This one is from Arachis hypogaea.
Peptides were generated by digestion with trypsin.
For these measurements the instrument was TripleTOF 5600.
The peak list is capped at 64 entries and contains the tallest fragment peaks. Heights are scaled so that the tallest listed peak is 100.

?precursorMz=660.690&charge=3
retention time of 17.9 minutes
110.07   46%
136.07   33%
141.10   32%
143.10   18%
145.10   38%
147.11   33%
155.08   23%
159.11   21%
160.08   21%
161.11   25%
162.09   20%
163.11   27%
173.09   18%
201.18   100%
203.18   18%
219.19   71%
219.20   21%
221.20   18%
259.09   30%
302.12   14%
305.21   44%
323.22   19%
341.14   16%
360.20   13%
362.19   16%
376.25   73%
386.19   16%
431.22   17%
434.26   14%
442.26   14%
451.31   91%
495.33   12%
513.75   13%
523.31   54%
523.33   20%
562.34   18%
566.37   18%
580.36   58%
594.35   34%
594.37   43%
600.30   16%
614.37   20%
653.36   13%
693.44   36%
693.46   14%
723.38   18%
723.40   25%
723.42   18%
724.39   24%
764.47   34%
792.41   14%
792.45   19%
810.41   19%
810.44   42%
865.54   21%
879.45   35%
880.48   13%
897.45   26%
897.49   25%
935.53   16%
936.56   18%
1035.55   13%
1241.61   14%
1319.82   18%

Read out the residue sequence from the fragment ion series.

The precursor ion at m/z 660.690 carries charge 3+, so its neutral mass is 1979.048 Da.

From a start of water plus a proton (19.018), the y ions read from the C-terminal end:
y1 451.31: +432.29 = K(+304.21)
y2 580.36: +129.05 = E
y3 693.44: +113.08 = L/I
y4 764.47: +71.03 = A
y6 936.56: +172.09 = a mass that would fit A + T
Remaining mass between the last y ion and MH+: 1043.50 = an unread stretch

b series read N-terminus first; origin at a proton (1.007):
b1 376.25: +375.24 = A with the terminal +304.21
b2 523.31: +147.06 = F
b3 594.35: +71.04 = A
b4 723.40: +129.05 = E
b5 810.44: +87.04 = S

Across the two ladders, b 810.44 to the complement of y 936.56: 234.06 = a mass that would fit M(+15.99) + S

Sequence with mass gaps: [+304.2054]-AFAES<234.06><172.09>ALEK[+304.2054]. Each L may be isoleucine.

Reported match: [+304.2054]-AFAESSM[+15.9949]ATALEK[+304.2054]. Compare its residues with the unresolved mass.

SM[+15.9949] weighs 234.067, for the gap of 234.06.
AT weighs 172.085, for the gap of 172.09.
Calculated mass 1979.050 Da; observed 1979.048 Da.

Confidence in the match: 0.99
Fragment annotation:
451.31: y1
376.25: b1
580.36: y2
523.31: b2
305.21: intact tag
810.44: b5
693.44: y3
879.45: b6-H2O
764.47: y4
594.35: b3
897.45: b6
723.40: b4
865.54: y5
936.56: y6
562.34: y2-H2O
566.37: a3
792.41: b5-H2O
495.33: a2